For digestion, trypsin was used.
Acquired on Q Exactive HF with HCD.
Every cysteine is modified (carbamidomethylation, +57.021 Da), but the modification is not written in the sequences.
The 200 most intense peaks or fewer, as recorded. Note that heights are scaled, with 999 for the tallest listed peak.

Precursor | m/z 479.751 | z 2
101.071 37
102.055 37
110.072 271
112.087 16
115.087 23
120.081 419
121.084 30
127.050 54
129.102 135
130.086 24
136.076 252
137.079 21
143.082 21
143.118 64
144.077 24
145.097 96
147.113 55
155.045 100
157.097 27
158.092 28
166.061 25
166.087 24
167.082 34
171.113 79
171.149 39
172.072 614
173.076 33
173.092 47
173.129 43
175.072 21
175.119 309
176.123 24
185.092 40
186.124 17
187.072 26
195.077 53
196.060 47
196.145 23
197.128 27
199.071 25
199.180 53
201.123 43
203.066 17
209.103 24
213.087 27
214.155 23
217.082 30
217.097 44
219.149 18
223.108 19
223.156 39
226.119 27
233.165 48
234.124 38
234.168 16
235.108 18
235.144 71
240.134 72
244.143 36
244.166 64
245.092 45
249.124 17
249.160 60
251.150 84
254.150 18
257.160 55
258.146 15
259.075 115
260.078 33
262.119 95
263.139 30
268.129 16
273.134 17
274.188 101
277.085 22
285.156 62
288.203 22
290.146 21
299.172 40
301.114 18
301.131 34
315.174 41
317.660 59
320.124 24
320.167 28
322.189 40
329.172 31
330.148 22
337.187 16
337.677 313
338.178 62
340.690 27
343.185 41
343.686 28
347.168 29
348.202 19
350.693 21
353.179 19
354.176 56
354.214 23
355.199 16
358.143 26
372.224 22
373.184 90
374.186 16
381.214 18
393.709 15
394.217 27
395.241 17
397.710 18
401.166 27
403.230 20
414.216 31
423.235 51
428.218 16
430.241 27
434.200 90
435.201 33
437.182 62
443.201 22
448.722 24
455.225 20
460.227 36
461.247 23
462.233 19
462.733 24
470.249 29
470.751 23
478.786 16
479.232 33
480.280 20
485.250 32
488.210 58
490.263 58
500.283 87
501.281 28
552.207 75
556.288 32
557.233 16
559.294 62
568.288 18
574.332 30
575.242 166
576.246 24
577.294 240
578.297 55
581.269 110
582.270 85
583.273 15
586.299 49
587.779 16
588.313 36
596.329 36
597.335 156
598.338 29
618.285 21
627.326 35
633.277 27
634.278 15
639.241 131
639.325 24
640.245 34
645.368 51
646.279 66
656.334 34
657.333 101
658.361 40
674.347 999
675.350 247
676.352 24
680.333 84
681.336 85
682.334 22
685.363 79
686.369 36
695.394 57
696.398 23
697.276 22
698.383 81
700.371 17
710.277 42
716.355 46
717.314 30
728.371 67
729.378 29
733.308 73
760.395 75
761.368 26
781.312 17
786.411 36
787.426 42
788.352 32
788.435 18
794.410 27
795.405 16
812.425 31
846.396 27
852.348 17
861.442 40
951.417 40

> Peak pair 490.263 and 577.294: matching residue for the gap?
Measured gap 87.031 versus residue mass 87.032: a match to serine (S).

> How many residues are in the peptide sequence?
9 amino acid residues.

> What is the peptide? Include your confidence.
{"GNLPSSEVR": "99%"}

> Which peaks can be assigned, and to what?
102.055: immonium E
112.087: immonium R-NH3
144.077: a2
155.045: b2-NH3
158.092: y1-NH3
172.072: b2
173.076: b2 M+1
175.119: y1
176.123: y1 M+1
257.160: a3
268.129: b3-NH3
274.188: y2
285.156: b3
337.677: y6(2+)
338.178: y6(2+) M+1
394.217: y7(2+)
401.166: int. PSSE
403.230: y3
490.263: y4
577.294: y5
578.297: y5 M+1
656.334: y6-H2O
674.347: y6
675.350: y6 M+1
676.352: y6 M+2
787.426: y7
788.435: y7 M+1
Apparently also in the isolation window: TALHYAAASDM[Oxidation]DR, 3+, precursor 479.89. Ions: b2 173.092, y2 290.146, b4 423.235, y3 437.182, y4 552.207, b5 586.299, y5 639.241, b6 657.333, y6 710.277, b7 728.371, y7 781.312, y8 852.348